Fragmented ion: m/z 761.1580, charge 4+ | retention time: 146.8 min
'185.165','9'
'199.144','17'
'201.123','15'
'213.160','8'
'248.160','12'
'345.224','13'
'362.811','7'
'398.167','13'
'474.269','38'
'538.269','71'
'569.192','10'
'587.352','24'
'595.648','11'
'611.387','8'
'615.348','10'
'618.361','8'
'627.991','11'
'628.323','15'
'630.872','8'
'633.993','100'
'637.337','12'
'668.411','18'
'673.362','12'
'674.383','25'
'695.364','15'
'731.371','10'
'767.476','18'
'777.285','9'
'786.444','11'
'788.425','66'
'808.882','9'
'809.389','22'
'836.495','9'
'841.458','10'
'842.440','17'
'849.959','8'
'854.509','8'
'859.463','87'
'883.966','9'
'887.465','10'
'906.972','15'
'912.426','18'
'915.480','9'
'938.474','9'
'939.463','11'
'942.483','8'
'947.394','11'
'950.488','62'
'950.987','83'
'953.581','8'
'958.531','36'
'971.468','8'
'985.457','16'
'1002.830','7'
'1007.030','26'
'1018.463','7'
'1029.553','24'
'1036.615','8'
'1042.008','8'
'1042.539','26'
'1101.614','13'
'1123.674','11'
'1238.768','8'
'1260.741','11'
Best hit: VREIIGVSVGIHAHNDSDLAVANSIEAVR
Probability: 99%
Formula: C130H217N41O43; Calculated monoisotopic mass: 3040.6054 Da; Error: -0.8 ppm; Explained intensity: 62%; Bonds covered: 17 of 28; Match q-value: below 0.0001; From protein: Citramalate synthase (leuA-1, Q8KES0); Location: 193-221; Protein's organism: Chlorobaculum tepidum; Observed mass: 3040.603 Da; Residues the ladder does not order: V1-I5, G10-I11, A13-S17, A27-R29
Annotated peaks: 201.12 internal SI | 345.22 y3 | 474.27 y4 | 587.35 y5 | 595.65 b17 3+ | 611.39 b5 | 630.87 b12 2+ | 633.99 b18 3+ | 668.41 b6 | 674.38 y6 | 695.36 b20 3+ | 767.48 b7 | 788.43 y7 | 836.50 b8-H2O | 841.46 y8-H2O | 842.44 y8-NH3 | 854.51 b8 | 859.46 y8 | 883.97 b17-H2O 2+ | 950.49 b18 2+ | 950.99 b18 2+ M+1 | 953.58 b9 | 958.53 y9 | 1007.03 b19 2+ | 1042.54 b20 2+ | 1123.67 b11 | 1260.74 b12

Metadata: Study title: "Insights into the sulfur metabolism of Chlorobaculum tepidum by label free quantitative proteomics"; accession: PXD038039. The sample was prepared from Chlorobaculum tepidum TLS. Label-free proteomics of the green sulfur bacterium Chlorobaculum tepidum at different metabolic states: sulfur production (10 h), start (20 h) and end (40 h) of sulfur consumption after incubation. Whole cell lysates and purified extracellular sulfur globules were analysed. Sample details: material: whole cell lysate; time: 20 hours post incubation. For digestion, trypsin was used. Fragmentation mode: HCD.